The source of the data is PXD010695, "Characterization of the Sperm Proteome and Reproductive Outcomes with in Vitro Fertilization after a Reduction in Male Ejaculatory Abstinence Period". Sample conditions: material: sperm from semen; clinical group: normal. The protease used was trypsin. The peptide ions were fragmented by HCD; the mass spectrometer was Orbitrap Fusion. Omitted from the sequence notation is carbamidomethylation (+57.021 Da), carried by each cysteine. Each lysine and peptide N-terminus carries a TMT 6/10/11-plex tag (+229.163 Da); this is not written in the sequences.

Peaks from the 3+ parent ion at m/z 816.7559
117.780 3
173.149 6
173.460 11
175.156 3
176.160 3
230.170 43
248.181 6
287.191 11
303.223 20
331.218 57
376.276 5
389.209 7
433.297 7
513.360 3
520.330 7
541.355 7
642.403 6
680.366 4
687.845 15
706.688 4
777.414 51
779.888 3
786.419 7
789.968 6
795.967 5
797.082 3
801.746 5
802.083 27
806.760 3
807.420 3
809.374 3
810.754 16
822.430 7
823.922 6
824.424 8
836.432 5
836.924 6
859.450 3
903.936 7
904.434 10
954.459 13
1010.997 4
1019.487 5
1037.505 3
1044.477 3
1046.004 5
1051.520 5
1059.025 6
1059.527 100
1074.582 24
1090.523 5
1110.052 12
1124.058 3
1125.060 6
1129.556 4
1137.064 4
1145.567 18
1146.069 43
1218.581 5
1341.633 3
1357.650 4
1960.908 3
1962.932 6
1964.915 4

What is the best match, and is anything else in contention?
TPLTCGCAQRPSIPCSGK, 99%

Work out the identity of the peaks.
y1 +K = 376.28 | y2 +G = 433.30 | y3 +S = 520.33 | y4 +C = 680.37 | y5 +P = 777.41 | y5++ = 389.21 | y8 +PSI = 1074.58 | y13++ = 823.92 | y14++ +C = 903.94 | y15++ +T = 954.46 | y16++ +L = 1011.00 | y17++ +P = 1059.53 | y17+++ = 706.69 | b1 +T = 331.22 | b3 +PL = 541.36 | b4 +T = 642.40 | b6 +CG = 859.45 | b7 +C = 1019.49 | b8 +A = 1090.52 | b9 +Q = 1218.58 | b10++ +R = 687.85 | b12++ +PS = 779.89 | b13++ +I = 836.43 | b10-NH3 = 1357.65 | a1 = 303.22 | a3 = 513.36 | p-H2O+++ = 810.75 | tag ion = 230.17 | y13++ 13C = 824.42 | y14++ 13C = 904.43